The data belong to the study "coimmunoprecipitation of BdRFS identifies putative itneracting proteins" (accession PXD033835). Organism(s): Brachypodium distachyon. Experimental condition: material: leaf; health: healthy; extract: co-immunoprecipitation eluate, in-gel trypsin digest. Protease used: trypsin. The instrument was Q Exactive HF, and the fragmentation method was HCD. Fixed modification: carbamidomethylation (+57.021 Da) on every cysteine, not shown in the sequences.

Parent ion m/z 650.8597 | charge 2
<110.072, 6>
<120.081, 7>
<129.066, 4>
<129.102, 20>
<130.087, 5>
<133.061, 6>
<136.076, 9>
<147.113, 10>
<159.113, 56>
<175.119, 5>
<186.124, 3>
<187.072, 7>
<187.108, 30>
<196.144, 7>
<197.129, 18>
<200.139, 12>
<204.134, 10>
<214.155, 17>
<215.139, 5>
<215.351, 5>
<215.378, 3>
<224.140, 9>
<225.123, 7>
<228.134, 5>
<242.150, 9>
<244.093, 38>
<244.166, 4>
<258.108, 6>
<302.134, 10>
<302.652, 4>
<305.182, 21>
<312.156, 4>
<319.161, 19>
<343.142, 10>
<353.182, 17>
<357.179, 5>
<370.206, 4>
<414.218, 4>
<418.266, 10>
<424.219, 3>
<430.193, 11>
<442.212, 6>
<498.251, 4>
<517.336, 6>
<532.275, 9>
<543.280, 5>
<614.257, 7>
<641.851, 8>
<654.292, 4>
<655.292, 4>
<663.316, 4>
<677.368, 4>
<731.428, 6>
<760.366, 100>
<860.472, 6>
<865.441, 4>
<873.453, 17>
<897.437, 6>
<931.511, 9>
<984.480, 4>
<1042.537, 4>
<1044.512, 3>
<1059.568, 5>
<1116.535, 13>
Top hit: QLQAEDVVITGK
Conf.: 0.99
Modified residues: none; Elemental formula: C56H97N15O20; Calculated monoisotopic mass: 1299.7034 Da; Precursor mass error: +1.1 ppm; Matched intensity: 32%; Bond coverage: 9 of 11
What each peak is:
y2-NH3	187.108
y3	305.182
y1-H2O	129.102
b3-NH3	353.182
a2	214.155
y1	147.113
y4	418.266
y2	204.134
b2	242.150
y9	931.511
b2-H2O	224.140
p-H2O²⁺	641.851
b2-NH3	225.123
y7	731.428
y5	517.336
y8	860.472
y1-NH3	130.087
y10	1059.568
b3	370.206
b8-H2O	865.441
y10-NH3	1042.537
b4-NH3	424.219
y2-H2O	186.124